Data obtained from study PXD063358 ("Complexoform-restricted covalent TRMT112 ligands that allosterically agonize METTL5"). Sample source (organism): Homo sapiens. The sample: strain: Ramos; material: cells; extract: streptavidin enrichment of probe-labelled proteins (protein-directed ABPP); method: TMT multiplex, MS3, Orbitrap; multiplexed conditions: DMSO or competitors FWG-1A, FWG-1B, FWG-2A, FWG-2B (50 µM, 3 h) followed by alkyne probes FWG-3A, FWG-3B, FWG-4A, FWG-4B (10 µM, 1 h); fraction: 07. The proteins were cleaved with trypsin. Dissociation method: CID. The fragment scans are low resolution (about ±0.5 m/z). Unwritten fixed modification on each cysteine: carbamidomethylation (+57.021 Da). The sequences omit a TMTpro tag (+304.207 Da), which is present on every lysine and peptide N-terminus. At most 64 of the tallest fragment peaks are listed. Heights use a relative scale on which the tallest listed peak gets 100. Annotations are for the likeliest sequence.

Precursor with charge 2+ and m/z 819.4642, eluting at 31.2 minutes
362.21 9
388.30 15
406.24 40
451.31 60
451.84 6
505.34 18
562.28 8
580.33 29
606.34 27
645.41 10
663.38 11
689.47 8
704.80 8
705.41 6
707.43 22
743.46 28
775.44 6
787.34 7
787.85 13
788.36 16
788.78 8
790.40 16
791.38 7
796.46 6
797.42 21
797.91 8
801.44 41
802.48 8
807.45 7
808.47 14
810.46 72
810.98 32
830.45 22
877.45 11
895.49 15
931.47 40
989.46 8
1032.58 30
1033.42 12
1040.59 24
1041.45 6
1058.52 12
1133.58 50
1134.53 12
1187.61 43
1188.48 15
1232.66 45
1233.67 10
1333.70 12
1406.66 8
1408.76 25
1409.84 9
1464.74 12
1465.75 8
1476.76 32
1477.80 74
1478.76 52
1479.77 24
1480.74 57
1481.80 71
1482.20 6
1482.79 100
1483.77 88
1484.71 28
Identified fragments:
mz,ion
451.31,y1 +K
580.33,y2 +E
743.46,y3 +Y
830.45,y4 +S
931.47,y5 +T
1032.58,y6 +T
1133.58,y7 +T
1232.66,y8 +V
406.24,b1 +T
505.34,b2 +V
606.34,b3 +T
707.43,b4 +T
808.47,b5 +T
895.49,b6 +S
1058.52,b7 +Y
1187.61,b8 +E
562.28,y2-H2O
689.47,b4-H2O
790.40,b5-H2O
877.45,b6-H2O
1040.59,b7-H2O
810.46,prec-H2O 2+
791.38,b5-H2O 13C
1033.42,y6 13C
1041.45,b7-H2O 13C
1134.53,y7 13C
1188.48,b8 13C
1233.67,y8 13C
Peptide matches:
#1 TVTTTSYEK 99%
Precursor error: -1.9 ppm; Intensity explained: 45%; Cleavages seen: 8 of 8; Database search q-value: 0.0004; Protein match: Nuclear factor of activated T-cells, cytoplasmic 2 (NFATC2, Q13469); Residues: 483-491; Species: Homo sapiens